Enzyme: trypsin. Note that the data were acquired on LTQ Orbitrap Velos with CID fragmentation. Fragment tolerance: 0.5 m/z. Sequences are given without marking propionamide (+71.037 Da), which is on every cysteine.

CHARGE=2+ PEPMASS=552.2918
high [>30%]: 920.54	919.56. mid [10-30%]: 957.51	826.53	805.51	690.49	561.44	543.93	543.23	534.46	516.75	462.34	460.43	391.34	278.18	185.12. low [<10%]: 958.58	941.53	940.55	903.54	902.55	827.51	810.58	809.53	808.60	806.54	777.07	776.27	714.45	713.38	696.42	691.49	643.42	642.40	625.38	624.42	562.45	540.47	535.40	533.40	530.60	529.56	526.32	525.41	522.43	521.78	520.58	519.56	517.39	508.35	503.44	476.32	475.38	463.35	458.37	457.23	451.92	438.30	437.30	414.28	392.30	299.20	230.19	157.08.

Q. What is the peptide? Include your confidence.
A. ALNDEVALMK 99%

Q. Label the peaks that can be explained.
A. 278.18 [y2], 391.34 [y3], 462.34 [y4], 561.44 [y5], 690.49 [y6], 805.51 [y7], 919.56 [y8], 460.43 [y8(2+)], 516.75 [y9(2+)], 185.12 [b2], 299.20 [b3], 414.28 [b4], 642.40 [b6], 713.38 [b7], 826.53 [b8], 957.51 [b9], 902.55 [y8-NH3], 525.41 [b5-H2O], 526.32 [b5-NH3], 624.42 [b6-H2O], 625.38 [b6-NH3], 696.42 [b7-NH3], 808.60 [b8-H2O], 809.53 [b8-NH3], 940.55 [b9-NH3], 392.30 [y3 13C], 463.35 [y4 13C], 562.45 [y5 13C], 643.42 [b6 13C], 691.49 [y6 13C], 714.45 [b7 13C], 806.54 [y7 13C], 810.58 [b8-NH3 13C], 827.51 [b8 13C], 903.54 [y8-NH3 13C], 920.54 [y8 13C], 941.53 [b9-NH3 13C], 958.58 [b9 13C]

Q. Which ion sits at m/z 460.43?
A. The peak at m/z 460.43 comes from y8(2+), that is, the last 8 residues (NDEVALMK), charge 2+.

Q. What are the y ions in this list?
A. y2, y3, y4, y5, y6, y7, y8 and y9.

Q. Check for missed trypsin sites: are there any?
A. It has none.

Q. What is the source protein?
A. DNA mismatch repair protein MutS (mutS, Q187T6), residues 873 to 882.